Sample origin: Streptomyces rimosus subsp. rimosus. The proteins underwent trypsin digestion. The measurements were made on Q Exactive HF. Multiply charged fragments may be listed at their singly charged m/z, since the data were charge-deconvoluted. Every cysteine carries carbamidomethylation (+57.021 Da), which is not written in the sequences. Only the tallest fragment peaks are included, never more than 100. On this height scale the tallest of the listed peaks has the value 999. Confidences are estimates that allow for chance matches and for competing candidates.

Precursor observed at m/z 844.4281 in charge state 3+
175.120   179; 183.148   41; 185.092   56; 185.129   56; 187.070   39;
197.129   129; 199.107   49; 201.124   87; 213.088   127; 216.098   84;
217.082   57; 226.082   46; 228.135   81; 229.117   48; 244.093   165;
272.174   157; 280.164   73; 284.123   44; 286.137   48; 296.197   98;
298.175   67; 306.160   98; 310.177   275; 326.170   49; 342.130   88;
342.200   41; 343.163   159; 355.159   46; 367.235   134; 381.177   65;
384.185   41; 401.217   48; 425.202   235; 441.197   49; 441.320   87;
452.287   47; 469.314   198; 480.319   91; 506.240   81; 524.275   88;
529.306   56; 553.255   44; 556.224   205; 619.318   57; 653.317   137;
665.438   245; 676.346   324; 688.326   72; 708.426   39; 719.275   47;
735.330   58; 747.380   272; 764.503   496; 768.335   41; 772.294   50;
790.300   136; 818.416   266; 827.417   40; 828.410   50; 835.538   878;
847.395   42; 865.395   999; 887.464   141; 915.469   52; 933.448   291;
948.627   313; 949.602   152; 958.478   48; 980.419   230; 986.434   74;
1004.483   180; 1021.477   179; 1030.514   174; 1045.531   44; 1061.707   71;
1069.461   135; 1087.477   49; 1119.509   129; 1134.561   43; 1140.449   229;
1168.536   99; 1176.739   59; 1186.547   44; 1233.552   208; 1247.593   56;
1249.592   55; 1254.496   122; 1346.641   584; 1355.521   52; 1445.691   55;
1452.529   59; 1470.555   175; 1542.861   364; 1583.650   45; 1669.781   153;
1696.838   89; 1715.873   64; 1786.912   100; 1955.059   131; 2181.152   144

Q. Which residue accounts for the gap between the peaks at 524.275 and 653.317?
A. Gap 129.042: glutamate (E), residue mass 129.043.

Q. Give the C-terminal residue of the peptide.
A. It is lysine (K).

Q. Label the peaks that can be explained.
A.
mz,ion
310.177,y2
425.202,y3
524.275,y4
653.317,y5
768.335,y6
865.395,y7
980.419,y8
1140.449,y9
1254.496,y10
1355.521,y11
1470.555,y12
1583.650,y13
469.314,b4
665.438,b6
764.503,b7
835.538,b8
948.627,b9
1061.707,b10
1176.739,b11
847.395,y7-H2O
452.287,b4-NH3
1045.531,b19-NH3 2+
441.320,a4
296.197,int. PVV
342.130,int. PDE
342.200,int. ILD
367.235,int. PVVA
441.197,int. PDEV
480.319,int. PVVAI
556.224,int. PDEVD

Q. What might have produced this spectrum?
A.
- KLNIPVVAILDTNCDPDEVDYK (very strong)